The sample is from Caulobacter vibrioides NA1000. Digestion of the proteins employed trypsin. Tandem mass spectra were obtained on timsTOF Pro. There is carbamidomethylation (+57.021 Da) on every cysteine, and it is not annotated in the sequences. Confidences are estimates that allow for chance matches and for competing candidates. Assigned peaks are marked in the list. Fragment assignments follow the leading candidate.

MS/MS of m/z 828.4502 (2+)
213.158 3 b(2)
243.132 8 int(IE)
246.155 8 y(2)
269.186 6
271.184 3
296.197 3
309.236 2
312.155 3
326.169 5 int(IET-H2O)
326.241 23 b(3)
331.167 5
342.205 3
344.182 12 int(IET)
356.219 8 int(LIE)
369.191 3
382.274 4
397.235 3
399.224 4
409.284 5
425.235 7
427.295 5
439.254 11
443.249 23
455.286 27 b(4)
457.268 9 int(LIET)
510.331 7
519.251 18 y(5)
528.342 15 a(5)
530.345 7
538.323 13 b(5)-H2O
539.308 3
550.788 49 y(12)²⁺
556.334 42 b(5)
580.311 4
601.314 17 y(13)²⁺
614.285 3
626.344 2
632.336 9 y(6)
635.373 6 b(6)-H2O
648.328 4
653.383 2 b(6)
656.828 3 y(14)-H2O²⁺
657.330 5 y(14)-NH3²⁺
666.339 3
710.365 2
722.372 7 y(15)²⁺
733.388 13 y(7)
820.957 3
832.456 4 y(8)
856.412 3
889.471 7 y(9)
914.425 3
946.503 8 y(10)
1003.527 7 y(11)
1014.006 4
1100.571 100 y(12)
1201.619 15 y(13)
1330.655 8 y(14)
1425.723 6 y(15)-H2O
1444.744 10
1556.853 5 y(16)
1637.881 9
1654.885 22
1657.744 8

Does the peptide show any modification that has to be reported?
No.

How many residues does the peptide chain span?
17 residues long.

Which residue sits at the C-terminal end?
Arginine, symbol R.

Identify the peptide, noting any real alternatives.
VLIETPGGGVTLTGDAR (confidence 99%)